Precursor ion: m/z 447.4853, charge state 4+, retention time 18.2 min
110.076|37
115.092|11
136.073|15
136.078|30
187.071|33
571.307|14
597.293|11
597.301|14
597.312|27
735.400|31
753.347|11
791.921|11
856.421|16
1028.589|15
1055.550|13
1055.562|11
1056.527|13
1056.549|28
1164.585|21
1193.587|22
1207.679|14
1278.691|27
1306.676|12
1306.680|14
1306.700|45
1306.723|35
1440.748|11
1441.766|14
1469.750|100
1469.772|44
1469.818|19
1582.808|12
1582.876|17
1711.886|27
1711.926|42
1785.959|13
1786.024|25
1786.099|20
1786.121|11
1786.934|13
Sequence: AAVYKALSDHHIYLEG (85%); alternatively anything else (15%)
Calculated mass: 1785.9050 Da
Explained intensity: 50%
Cleavages seen: 6 of 15
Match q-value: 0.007
Protein: Fructose-bisphosphate aldolase A (ALDOA, P04075)
Protein's organism: Homo sapiens
Order not shown by the fragments: A1-H10
Identified fragments: b10 (1056.55); b11 (1193.59); b11²⁺ (597.31); b12 (1306.70); b13 (1469.75); b13²⁺ (735.40); b14 (1582.81); b14²⁺ (791.92); b15 (1711.89); b15²⁺ (856.42); b15³⁺ (571.31); y2-H2O (187.07); a12 (1278.69); a13 (1441.77); p (1786.93); Imm-Y (136.08)

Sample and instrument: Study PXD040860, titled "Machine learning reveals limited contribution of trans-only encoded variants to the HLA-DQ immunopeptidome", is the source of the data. Organism(s): Homo sapiens. The sample: run type: fraction series; strain: IHW09063; material: HLA-homozygous B lymphoblastoid cells; medium: RPMI with 15% fetal bovine serum and sodium pyruvate; extract: HLA-DQ-bound peptides (SPVL3 antibody affinity eluate); fraction: RP-HPLC fraction 21. Enzyme: none (no digestion step). The mass spectrometer used for acquisition was TripleTOF 5600.